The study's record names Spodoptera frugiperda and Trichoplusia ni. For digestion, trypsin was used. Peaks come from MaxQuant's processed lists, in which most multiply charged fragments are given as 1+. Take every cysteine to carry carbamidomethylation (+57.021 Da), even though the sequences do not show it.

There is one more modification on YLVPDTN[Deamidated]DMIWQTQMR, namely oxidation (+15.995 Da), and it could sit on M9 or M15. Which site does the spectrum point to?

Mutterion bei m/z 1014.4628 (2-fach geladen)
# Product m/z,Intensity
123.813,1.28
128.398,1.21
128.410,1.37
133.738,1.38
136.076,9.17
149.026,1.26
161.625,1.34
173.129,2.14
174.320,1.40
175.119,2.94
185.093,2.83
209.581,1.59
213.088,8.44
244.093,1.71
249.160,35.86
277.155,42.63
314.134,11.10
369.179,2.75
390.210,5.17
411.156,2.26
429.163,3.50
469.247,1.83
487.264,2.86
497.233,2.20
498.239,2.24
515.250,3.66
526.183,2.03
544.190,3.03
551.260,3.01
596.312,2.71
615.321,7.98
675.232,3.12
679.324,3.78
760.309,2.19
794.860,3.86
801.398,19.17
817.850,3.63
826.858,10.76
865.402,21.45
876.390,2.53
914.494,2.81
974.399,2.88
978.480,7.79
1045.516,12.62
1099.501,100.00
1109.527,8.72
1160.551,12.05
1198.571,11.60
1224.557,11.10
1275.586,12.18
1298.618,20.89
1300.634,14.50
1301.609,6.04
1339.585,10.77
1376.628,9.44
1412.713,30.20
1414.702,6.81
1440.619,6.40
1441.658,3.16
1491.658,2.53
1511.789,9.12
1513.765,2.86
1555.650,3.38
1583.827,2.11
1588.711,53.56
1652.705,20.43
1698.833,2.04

y5 at 679.324, y6 at 865.402 and y7 at 978.480 can be explained by M15 but not by M9. Site assignment: M15 (YLVPDTN[Deamidated]DMIWQTQM[Oxidation]R).

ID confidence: very strong, 99%
Assigned peaks:
136.08,immonium Y
175.12,y1
249.16,a2
277.16,b2
314.13,internal PDT
429.16,internal PDTN[Deamidated]
487.26,y4-CH4SO
544.19,internal PDTN[Deamidated]D
551.26,y4
615.32,y5-CH4SO
675.23,internal PDTN[Deamidated]DM
679.32,y5
794.86,y13-CH4SO(2+)
801.40,y6-CH4SO
817.85,y13-H2O(2+)
826.86,y13(2+)
865.40,y6
876.39,y14(2+)
978.48,y7
1109.53,y8
1160.55,y9-CH4SO
1224.56,y9
1275.59,y10-CH4SO
1339.59,y10
1376.63,y11-CH4SO
1440.62,y11
1491.66,y12-CH4SO
1555.65,y12
1588.71,y13-CH4SO
1652.71,y13